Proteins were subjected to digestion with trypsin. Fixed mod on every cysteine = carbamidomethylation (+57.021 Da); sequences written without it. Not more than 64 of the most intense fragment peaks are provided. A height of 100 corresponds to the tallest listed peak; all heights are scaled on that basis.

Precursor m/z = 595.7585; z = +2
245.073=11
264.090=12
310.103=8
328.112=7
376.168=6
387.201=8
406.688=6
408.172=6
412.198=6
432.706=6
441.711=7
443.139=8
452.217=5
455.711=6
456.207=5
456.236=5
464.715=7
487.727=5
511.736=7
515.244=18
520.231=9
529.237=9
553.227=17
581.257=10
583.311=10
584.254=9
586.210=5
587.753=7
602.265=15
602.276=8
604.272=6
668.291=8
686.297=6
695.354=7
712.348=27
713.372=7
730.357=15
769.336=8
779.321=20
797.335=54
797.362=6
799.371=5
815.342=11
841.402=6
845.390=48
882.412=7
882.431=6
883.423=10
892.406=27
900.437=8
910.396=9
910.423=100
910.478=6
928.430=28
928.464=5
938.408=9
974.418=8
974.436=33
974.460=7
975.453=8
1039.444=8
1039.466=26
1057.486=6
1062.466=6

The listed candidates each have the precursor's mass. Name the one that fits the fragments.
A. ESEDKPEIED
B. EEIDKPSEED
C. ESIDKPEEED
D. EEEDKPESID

A.

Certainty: 99%
Ion assignments: b8-18 = 910.423; b7-18 = 797.335; y7 = 845.390; y8 = 974.436; b8 = 928.430; y6-18 = 712.348; b9-18 = 1039.466; y6 = 730.357; y5 = 602.265; y2-18 = 245.073; b7 = 815.342; b9-18(2+) = 520.231; y5-18 = 584.254; b9(2+) = 529.237; b4-18 = 443.139; b6-18 = 668.291; b3-18 = 328.112; b8(2+) = 464.715; b7(2+) = 408.172; b8-18(2+) = 455.711; y3 = 376.168; b9 = 1057.486; b6 = 686.297; y8(2+) = 487.727; b8-17(2+) = 456.207